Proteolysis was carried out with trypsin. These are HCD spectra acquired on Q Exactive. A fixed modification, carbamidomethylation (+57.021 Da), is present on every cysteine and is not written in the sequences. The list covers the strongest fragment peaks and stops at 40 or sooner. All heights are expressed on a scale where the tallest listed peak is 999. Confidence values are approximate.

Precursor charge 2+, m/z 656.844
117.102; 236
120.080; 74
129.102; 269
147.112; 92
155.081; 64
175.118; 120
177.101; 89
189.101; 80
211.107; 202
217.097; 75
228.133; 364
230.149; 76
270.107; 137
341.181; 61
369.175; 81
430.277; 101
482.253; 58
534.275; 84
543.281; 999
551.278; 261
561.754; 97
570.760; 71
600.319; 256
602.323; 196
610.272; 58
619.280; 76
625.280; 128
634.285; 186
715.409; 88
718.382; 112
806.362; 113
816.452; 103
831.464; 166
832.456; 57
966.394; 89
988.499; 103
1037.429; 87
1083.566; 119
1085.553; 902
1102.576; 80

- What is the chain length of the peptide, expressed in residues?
  Its length is 13 residues.

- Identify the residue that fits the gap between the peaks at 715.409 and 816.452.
  It works out to 101.043, which fits threonine (T) (residue mass 101.048).

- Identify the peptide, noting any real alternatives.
  VQPGDTLGDIAAR (99%)

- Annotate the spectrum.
  155.081 = internal PG; 175.118 = y1; 211.107 = b2-NH3; 228.133 = b2; 270.107 = internal PGD; 430.277 = y4; 534.275 = y11-H2O++; 543.281 = y11++; 602.323 = y6; 715.409 = y7; 816.452 = y8; 988.499 = y10; 1085.553 = y11

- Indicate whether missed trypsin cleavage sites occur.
  None present.